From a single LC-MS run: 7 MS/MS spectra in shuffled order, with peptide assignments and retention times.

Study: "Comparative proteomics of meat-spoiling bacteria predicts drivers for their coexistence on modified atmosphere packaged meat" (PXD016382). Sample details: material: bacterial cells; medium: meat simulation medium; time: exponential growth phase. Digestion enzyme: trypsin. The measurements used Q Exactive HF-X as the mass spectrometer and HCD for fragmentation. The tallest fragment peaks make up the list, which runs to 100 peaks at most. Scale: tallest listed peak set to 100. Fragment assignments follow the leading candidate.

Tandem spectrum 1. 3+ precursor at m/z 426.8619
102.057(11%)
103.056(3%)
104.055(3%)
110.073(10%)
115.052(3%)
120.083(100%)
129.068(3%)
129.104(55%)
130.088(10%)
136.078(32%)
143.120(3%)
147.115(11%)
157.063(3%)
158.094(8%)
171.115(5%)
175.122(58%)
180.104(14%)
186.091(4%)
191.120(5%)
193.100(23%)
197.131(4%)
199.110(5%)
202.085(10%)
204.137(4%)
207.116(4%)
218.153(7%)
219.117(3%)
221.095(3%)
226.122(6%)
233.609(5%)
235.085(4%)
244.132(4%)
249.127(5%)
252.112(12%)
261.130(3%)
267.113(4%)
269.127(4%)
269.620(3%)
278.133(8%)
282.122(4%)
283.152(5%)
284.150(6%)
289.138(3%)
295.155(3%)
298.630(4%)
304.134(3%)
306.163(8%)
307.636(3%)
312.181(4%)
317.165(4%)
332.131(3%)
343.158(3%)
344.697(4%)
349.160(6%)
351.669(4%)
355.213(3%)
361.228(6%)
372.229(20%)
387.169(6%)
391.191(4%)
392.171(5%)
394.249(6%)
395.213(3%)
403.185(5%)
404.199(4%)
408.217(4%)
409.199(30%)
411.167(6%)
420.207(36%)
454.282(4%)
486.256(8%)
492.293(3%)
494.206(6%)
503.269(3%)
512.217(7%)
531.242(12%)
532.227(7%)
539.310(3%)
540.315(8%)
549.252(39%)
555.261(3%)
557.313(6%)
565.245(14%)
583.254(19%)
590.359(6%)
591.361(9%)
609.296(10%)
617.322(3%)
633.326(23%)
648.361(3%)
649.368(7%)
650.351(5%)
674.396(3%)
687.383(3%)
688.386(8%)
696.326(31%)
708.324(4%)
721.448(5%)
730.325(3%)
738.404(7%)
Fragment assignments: 175.122 [y1], 306.163 [y2], 420.207 [y3], 549.252 [y4], 696.326 [y5], 282.122 [b3], 411.167 [b4], 512.217 [b5], 583.254 [b6], 730.325 [b7], 158.094 [y1-NH3], 289.138 [y2-NH3], 403.185 [y3-NH3], 531.242 [y4-H2O], 532.227 [y4-NH3], 494.206 [b5-H2O], 565.245 [b6-H2O], 555.261 [a6], 102.057 [E immonium], 104.055 [M immonium], 110.073 [H immonium], 120.083 [F immonium]
Suggested sequence: GSHETAFENMR
Confidence in the match: 99%
Also possible: none close
tR = 31.6 min

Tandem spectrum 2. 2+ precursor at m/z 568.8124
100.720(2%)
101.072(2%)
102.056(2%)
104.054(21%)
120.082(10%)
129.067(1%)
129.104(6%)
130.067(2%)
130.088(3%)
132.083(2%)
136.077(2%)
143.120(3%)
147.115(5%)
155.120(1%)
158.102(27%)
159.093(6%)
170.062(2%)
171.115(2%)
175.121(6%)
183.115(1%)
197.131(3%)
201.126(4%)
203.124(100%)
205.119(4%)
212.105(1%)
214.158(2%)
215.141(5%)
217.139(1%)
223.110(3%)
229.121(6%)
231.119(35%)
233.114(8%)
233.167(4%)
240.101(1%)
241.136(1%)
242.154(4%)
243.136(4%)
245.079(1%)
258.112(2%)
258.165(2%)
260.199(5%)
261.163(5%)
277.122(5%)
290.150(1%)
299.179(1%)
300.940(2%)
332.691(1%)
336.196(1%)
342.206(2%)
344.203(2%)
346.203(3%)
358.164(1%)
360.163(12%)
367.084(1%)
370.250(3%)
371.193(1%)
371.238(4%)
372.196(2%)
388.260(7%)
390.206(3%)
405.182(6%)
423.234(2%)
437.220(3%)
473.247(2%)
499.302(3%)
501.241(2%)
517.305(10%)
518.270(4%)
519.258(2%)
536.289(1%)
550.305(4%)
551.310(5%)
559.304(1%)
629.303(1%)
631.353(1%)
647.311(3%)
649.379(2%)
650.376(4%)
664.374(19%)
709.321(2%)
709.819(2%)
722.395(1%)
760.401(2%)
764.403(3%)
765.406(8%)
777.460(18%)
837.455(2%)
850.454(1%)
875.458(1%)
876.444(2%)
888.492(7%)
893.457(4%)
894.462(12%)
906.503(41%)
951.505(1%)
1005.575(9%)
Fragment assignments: 147.115 [y1], 260.199 [y2], 388.260 [y3], 517.305 [y4], 664.374 [y5], 332.691 [y5++], 777.460 [y6], 906.503 [y7], 1005.575 [y8], 231.119 [b2], 360.163 [b3], 473.247 [b4], 129.104 [y1-H2O], 130.088 [y1-NH3], 370.250 [y3-H2O], 371.238 [y3-NH3], 888.492 [y7-H2O], 203.124 [a2], 201.126 [internal VE-CO], 214.158 [internal QL-CO], 215.141 [internal EL-CO], 229.121 [internal VE], 233.167 [internal LF-CO], 240.101 [internal EQ-H2O], 242.154 [internal QL], 243.136 [internal EL], 258.112 [internal EQ], 261.163 [internal LF], 277.122 [internal FE], 342.206 [internal VEL], 372.196 [internal ELF-H2O], 390.206 [internal ELF], 405.182 [internal FEQ], 518.270 [internal LFEQ], 101.072 [Q immonium], 102.056 [E immonium], 104.054 [M immonium], 120.082 [F immonium]
Suggested sequence: MVELFEQLK
Confidence in the match: 99%
Also possible: none close
tR = 54.4 min

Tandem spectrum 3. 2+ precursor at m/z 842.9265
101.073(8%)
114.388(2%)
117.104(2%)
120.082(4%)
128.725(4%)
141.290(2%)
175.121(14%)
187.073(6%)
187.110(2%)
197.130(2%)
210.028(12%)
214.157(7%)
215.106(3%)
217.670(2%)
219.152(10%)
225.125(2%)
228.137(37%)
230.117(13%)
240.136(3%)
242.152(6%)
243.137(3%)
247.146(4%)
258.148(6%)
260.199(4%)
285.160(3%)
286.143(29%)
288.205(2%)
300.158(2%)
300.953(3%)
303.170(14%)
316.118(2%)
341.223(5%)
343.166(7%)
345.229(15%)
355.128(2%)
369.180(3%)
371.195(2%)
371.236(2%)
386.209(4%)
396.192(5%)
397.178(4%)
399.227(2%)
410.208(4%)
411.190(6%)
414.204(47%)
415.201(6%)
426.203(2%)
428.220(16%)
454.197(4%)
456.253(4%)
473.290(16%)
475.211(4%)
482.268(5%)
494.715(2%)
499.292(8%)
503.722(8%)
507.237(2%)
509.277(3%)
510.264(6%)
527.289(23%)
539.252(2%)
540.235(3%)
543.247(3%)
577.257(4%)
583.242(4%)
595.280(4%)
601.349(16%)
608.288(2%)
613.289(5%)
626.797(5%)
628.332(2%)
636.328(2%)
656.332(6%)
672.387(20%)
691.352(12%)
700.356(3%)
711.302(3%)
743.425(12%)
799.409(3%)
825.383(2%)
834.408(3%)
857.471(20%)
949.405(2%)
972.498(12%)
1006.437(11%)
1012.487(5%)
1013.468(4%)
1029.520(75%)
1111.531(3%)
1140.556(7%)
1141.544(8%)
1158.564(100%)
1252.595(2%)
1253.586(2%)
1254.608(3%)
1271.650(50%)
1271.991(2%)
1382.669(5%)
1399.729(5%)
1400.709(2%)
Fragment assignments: 175.121 [y1], 288.205 [y2], 345.229 [y3], 473.290 [y4], 601.349 [y5], 672.387 [y6], 743.425 [y7], 857.471 [y8], 972.498 [y9], 1029.520 [y10], 1158.564 [y11], 1271.650 [y12], 636.328 [y12++], 700.356 [y13++], 187.073 [b2], 286.143 [b3], 414.204 [b4], 527.289 [b5], 656.332 [b6], 1013.468 [b10], 1012.487 [y10-NH3], 1140.556 [y11-H2O], 1141.544 [y11-NH3], 691.352 [y13-H2O++], 396.192 [b4-H2O], 397.178 [b4-NH3], 509.277 [b5-H2O], 510.264 [b5-NH3], 258.148 [a3], 386.209 [a4], 499.292 [a5], 834.408 [p-NH3++], 187.110 [internal DV-CO], 214.157 [internal QI-CO], 215.106 [internal DV], 225.125 [internal IE-H2O], 228.137 [internal VQ], 242.152 [internal QI], 243.137 [internal IE], 300.158 [internal IEG], 341.223 [internal VQI], 343.166 [internal DVQ], 371.195 [internal QIE], 428.220 [internal QIEG], 456.253 [internal DVQI], 101.073 [Q immonium]
Suggested sequence: ADVQIEGDNAAQQGIR
Confidence in the match: 99%
Also possible: none close
tR = 36.9 min

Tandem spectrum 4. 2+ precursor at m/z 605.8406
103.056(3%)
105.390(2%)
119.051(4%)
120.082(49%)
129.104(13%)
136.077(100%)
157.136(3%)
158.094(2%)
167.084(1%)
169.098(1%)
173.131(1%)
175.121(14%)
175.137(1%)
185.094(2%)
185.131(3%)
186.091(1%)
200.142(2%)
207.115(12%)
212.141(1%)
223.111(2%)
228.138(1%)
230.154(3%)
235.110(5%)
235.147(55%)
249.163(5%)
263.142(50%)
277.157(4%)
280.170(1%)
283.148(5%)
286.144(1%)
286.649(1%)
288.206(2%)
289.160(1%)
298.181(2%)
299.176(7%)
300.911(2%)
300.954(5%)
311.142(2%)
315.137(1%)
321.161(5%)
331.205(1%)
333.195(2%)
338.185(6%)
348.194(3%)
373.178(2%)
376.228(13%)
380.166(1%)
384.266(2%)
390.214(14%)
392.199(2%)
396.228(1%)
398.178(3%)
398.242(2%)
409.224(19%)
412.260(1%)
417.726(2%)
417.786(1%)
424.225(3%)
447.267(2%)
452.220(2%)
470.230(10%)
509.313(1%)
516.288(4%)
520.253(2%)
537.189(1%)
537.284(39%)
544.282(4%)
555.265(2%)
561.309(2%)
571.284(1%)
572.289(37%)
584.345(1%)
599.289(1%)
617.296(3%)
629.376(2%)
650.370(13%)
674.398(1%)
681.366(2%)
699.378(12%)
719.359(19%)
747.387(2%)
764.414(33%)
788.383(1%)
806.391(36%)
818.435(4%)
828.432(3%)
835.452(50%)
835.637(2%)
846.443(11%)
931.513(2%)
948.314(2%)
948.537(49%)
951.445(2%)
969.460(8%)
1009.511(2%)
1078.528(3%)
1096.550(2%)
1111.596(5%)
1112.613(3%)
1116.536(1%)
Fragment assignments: 175.121 [y1], 333.195 [y3], 390.214 [y4], 537.284 [y5], 650.370 [y6], 764.414 [y7], 835.452 [y8], 948.537 [y9], 1111.596 [y10], 263.142 [b2], 376.228 [b3], 447.267 [b4], 561.309 [b5], 674.398 [b6], 158.094 [y1-NH3], 520.253 [y5-NH3], 747.387 [y7-NH3], 409.224 [y8-H2O++], 931.513 [y9-NH3], 544.282 [b5-NH3], 235.147 [a2], 157.136 [internal LA-CO], 185.131 [internal LA], 186.091 [internal AN], 200.142 [internal NI-CO], 228.138 [internal NI], 249.163 [internal YL-CO], 277.157 [internal YL], 299.176 [internal LAN], 348.194 [internal YLA], 412.260 [internal LANI], 120.082 [F immonium], 136.077 [Y immonium]
Suggested sequence: VYLANIFGSAR
Confidence in the match: 99%
Also possible: none close
tR = 55.3 min

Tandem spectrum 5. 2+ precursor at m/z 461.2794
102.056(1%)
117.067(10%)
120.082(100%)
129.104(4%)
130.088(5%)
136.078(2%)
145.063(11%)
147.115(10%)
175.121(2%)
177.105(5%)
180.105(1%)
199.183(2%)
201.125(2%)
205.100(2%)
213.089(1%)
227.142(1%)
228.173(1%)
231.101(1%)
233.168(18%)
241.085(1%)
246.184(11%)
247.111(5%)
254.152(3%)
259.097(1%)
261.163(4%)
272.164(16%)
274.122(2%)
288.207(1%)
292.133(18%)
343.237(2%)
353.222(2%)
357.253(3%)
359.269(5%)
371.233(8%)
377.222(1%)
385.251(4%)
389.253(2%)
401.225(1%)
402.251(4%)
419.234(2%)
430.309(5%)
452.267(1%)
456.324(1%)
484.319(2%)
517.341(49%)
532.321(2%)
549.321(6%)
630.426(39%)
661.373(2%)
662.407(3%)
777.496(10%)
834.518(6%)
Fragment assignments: 147.115 [y1], 246.184 [y2], 359.269 [y3], 430.309 [y4], 517.341 [y5], 630.426 [y6], 777.496 [y7], 389.253 [y7++], 834.518 [y8], 145.063 [b2], 292.133 [b3], 129.104 [y1-H2O], 130.088 [y1-NH3], 228.173 [y2-H2O], 274.122 [b3-H2O], 117.067 [a2], 177.105 [internal GF-CO], 201.125 [internal IS], 205.100 [internal GF], 233.168 [internal FI-CO], 254.152 [internal ISA-H2O], 261.163 [internal FI], 272.164 [internal ISA], 371.233 [internal SALV], 385.251 [internal ISAL], 419.234 [internal FISA], 120.082 [F immonium]
Suggested sequence: SGFISALVK
Confidence in the match: 99%
Also possible: none close
tR = 51.3 min

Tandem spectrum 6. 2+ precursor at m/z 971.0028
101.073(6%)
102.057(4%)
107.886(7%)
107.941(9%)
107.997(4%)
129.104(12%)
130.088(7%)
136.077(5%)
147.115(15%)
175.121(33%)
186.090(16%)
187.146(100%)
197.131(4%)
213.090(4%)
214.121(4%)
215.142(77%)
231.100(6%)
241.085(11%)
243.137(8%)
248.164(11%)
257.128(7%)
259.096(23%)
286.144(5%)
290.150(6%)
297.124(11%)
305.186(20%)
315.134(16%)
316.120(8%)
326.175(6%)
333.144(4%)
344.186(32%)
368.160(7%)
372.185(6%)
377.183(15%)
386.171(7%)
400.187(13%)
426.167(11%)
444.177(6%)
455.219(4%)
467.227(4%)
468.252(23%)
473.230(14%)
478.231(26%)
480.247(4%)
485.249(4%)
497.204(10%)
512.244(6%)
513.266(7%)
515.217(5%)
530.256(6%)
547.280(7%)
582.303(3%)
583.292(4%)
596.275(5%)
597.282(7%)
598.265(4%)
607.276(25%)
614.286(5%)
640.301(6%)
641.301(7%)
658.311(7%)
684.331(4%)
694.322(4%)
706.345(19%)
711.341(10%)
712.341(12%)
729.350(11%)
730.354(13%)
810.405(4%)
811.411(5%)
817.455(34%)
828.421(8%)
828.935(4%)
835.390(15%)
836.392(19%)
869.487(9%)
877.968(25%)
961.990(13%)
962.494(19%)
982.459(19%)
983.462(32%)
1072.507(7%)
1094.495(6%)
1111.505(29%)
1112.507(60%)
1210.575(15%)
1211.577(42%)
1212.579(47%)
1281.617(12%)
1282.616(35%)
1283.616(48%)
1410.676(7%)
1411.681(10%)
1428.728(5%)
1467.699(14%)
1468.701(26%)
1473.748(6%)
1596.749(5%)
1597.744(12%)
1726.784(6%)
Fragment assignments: 147.115 [y1], 248.164 [y2], 305.186 [y3], 468.252 [y4], 684.331 [y6], 1072.507 [y10], 1428.728 [y13], 877.968 [y16++], 286.144 [b3], 400.187 [b4], 869.487 [b8], 1473.748 [b14], 129.104 [y1-H2O], 130.088 [y1-NH3], 1211.577 [y11-NH3], 810.405 [b15-NH3++], 961.990 [p-H2O++], 962.494 [p-NH3++], 102.057 [E immonium], 136.077 [Y immonium], 1212.579 [y11-NH3 13C]
Suggested sequence: ADVNISIRPFGSSEYGTK
Confidence in the match: 99%
Also possible: none close
Further peaks fit a co-eluting peptide: TLEEGQAVEFEVETSDR/2 at m/z 969.96, with 175.121 [y1], 215.142 [b2], 290.150 [y2], 344.186 [b3], 377.183 [y3], 473.230 [b4], 478.231 [y4], 607.276 [y5], 658.311 [b6], 706.345 [y6], 729.350 [b7], 828.421 [b8], 835.390 [y7], 982.459 [y8], 1111.505 [y9], 1210.575 [y10], 1281.617 [y11]
tR = 47.2 min

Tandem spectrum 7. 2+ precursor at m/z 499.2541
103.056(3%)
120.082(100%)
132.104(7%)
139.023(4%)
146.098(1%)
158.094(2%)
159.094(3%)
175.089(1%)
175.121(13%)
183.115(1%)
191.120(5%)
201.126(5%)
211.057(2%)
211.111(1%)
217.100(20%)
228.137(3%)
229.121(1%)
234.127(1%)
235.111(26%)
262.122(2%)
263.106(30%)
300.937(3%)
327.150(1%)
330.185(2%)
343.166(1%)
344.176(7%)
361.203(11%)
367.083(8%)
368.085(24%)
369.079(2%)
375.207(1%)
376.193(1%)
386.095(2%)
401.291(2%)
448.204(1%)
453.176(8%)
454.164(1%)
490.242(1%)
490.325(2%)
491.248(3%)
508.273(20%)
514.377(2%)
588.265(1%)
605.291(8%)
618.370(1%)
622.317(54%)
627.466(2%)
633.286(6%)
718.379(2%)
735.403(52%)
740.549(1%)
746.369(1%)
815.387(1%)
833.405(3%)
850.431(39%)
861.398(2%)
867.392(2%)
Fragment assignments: 175.121 [y1], 361.203 [y2], 508.273 [y3], 622.317 [y4], 735.403 [y5], 850.431 [y6], 263.106 [b2], 376.193 [b3], 158.094 [y1-NH3], 344.176 [y2-NH3], 491.248 [y3-NH3], 605.291 [y4-NH3], 718.379 [y5-NH3], 833.405 [y6-NH3], 235.111 [a2], 201.126 [internal DI-CO], 228.137 [internal IN], 229.121 [internal DI], 234.127 [internal NF-CO], 262.122 [internal NF], 343.166 [internal DIN], 375.207 [internal INF], 448.204 [internal NFW], 120.082 [F immonium], 159.094 [W immonium]
Suggested sequence: FDINFWR
Confidence in the match: 99%
Also possible: none close
tR = 57.5 min